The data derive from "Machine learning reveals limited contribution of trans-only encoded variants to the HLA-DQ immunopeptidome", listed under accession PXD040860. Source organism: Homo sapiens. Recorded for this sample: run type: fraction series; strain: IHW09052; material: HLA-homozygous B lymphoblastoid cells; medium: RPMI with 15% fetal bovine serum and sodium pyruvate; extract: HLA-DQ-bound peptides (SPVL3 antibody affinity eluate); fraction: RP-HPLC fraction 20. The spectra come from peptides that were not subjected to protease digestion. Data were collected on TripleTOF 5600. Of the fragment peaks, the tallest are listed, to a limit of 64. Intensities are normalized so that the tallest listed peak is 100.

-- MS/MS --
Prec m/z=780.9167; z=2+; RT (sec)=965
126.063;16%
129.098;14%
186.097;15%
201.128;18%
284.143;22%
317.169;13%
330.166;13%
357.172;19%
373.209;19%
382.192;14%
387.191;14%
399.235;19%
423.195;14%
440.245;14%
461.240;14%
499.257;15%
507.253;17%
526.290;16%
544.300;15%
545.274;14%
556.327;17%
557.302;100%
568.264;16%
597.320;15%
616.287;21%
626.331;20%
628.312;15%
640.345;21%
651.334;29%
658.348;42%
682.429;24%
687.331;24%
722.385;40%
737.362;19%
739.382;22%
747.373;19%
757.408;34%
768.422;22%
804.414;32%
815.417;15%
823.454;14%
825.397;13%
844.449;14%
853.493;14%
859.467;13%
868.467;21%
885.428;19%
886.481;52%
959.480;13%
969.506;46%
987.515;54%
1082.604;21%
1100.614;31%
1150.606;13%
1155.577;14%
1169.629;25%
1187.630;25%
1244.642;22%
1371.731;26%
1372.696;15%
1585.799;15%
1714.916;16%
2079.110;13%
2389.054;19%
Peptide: SNGKAVTVETLSGQAV, 99%
Modified residues: none
Formula: C65H113N19O25
Bonds covered: 10 of 15
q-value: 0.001
From protein: Low-density lipoprotein receptor-related protein 10 (LRP10, Q7Z4F1)
Residues: 269-284
Taxon: Homo sapiens
Observed mass: 1559.819 Da
Residues the ladder does not order: S1-K4, A5-V6, E9-T10
Fragment ions: 557.302 b6; 987.515 b10; 969.506 b10-H2O; 658.348 b7; 722.385 b15++; 757.408 b8; 804.414 y8; 1100.614 b11; 1187.630 b12; 1169.629 b12-H2O; 1244.642 b13; 640.345 b7-H2O; 868.467 b9-H2O; 1082.604 b11-H2O; 357.172 y4-NH3; 1372.696 b14; 461.240 y5; 387.191 b4; 330.166 internal-TVE